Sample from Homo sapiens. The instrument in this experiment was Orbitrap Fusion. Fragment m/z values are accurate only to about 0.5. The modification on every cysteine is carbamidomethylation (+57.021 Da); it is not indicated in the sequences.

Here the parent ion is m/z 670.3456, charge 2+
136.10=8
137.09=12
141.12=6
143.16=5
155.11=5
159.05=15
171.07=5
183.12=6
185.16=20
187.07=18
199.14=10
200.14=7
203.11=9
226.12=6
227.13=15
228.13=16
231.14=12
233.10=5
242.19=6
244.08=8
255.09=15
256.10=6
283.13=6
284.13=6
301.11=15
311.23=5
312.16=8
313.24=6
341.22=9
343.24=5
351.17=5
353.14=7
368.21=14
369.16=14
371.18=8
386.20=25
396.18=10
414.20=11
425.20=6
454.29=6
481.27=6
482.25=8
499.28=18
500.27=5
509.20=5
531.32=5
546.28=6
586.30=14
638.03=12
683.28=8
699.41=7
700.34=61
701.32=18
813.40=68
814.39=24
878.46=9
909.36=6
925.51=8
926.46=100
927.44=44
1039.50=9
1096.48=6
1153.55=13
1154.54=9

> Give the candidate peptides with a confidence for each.
1. GEGGILINSQGER[Label:13C(6)15N(4)] - 0.99

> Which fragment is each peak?
mz,ion
159.05,a2
185.16,y1
187.07,b2
226.12,b3-H2O
244.08,b3
283.13,b4-H2O
301.11,b4
353.14,y3-H2O
371.18,y3
386.20,a5
396.18,b5-H2O
414.20,b5
481.27,y4-H2O
482.25,y4-NH3
499.28,y4
500.27,y4 isotope
509.20,b6-H2O
586.30,y5
683.28,y6-NH3
700.34,y6
701.32,y6 isotope
813.40,y7
814.39,y7 isotope
926.46,y8
927.44,y8 isotope
1039.50,y9
1096.48,y10
1153.55,y11
1154.54,y11 isotope

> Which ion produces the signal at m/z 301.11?
The peak at m/z 301.11 belongs to b4, i.e. the first 4 residues (GEGG), charge 1+.